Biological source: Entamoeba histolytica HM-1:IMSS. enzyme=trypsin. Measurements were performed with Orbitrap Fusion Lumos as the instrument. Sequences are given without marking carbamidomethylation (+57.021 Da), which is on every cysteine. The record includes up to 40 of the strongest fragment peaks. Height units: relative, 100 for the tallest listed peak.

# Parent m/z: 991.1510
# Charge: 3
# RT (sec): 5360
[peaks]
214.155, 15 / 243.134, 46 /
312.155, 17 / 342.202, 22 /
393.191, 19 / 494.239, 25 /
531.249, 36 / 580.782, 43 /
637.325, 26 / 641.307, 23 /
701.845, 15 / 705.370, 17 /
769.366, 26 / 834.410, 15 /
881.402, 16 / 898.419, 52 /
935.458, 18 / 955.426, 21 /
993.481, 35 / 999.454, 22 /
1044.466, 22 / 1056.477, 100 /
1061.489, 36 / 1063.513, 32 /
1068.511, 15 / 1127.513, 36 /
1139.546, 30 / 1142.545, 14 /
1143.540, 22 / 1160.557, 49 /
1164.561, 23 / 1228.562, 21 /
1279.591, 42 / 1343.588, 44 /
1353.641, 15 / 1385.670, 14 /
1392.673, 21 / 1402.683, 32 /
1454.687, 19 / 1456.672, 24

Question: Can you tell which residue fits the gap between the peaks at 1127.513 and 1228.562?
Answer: Gap: 101.049 | Match: threonine (T) | Residue mass: 101.048

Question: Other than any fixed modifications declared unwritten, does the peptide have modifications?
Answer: Yes. To report: oxidation on M25.

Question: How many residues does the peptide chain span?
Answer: Its length is 26 residues.

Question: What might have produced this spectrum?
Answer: QLDLDGQQYVLEILDTAGTEQFTAM(ox)R - 99%

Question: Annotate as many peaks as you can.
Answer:
| m/z | ion |
|---|---|
| 214.155 | a2 |
| 243.134 | int(LE) |
| 312.155 | y5-H2O++ |
| 342.202 | int(LDL) |
| 393.191 | y3 |
| 494.239 | y4 |
| 641.307 | y5 |
| 705.370 | y6-CH4SO |
| 769.366 | y6 |
| 834.410 | y7-CH4SO |
| 881.402 | b8-NH3 |
| 898.419 | b8 |
| 935.458 | y8-CH4SO |
| 999.454 | y8 |
| 1044.466 | b9-NH3 |
| 1056.477 | y9 |
| 1061.489 | b9 |
| 1063.513 | y10-CH4SO |
| 1127.513 | y10 |
| 1142.545 | b10-H2O |
| 1143.540 | b10-NH3 |
| 1160.557 | b10 |
| 1164.561 | y11-CH4SO |
| 1228.562 | y11 |
| 1279.591 | y12-CH4SO |
| 1343.588 | y12 |
| 1392.673 | y13-CH4SO |
| 1402.683 | b12 |
| 1456.672 | y13 |

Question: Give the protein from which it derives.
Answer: Ras family GTPase (EHI_058090, C4M8B0), residues 45 to 70; it is shared, with other genes numbering 1.

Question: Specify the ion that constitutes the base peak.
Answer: The identity of the m/z 1056.477 peak is y9: the last 9 residues (GTEQFTAMR), charge 1+.

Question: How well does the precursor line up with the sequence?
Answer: By calculation the m/z is 991.1500, which means an error of +1.0 ppm.